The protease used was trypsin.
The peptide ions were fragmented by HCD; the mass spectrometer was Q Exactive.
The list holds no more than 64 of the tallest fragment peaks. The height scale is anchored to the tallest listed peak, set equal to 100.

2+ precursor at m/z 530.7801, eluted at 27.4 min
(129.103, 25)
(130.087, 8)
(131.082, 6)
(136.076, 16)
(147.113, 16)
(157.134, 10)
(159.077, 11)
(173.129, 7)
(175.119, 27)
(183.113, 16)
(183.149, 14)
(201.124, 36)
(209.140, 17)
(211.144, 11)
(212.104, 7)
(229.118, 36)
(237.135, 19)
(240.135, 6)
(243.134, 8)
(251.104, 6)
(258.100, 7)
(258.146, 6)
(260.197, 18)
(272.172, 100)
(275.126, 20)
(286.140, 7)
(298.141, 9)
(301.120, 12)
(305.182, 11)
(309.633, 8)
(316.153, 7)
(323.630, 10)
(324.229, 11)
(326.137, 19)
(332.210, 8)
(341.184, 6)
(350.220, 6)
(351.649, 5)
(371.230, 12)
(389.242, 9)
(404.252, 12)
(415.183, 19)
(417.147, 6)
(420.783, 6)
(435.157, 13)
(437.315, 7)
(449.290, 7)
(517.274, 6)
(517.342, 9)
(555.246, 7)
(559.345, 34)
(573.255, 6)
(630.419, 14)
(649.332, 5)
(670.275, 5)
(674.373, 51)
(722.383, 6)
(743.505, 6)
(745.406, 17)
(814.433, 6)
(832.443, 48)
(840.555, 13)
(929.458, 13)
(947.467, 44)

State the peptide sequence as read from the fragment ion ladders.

Charge 2+ and m/z 530.7801 put the neutral mass of the precursor at 1059.546 Da.

Series: y; read from: C-terminus; start: water plus a proton (19.018):
y1 147.113: +128.095 = K
y2 260.197: +113.084 = L/I
y3 389.242: +129.045 = E
y5 559.345: +170.103 = perhaps A + V, or G + L/I (order unknown)
y6 674.373: +115.028 = possibly D
y7 745.406: +71.033 = A
y8 832.443: +87.037 = S
y9 947.467: +115.024 = possibly D
Subtracting the last y ion from MH+: 113.09 = L/I

b ladder from the N-terminus, baseline proton = 1.007:
b2 229.118: +228.111 = perhaps D + L/I, or E + V, or M + P (order unknown)
b3 316.153: +87.035 = S

These steps get as far as L<gap 115.024>SA<gap 115.028><gap 170.103>ELK, leaving the gaps open. Each L may be isoleucine.

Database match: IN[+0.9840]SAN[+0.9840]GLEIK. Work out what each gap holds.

The gap of 115.024 is N[+0.9840], calculated 115.027.
The gap of 115.028 is N[+0.9840], calculated 115.027.
The gap of 170.103 is GL, calculated 170.106.
Whole peptide: calculated 1059.545 Da, measured 1059.546.

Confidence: 0.99
Explained peaks: 129.103 [y1-H2O]; 130.087 [y1-NH3]; 147.113 [y1]; 201.124 [a2]; 229.118 [b2]; 260.197 [y2]; 286.140 [internal N[+0.9840]GL]; 298.141 [b3-H2O]; 316.153 [b3]; 371.230 [y3-H2O]; 389.242 [y3]; 415.183 [internal N[+0.9840]GLE]; 559.345 [y5]; 674.373 [y6]; 745.406 [y7]; 814.433 [y8-H2O]; 832.443 [y8]; 929.458 [y9-H2O]; 947.467 [y9]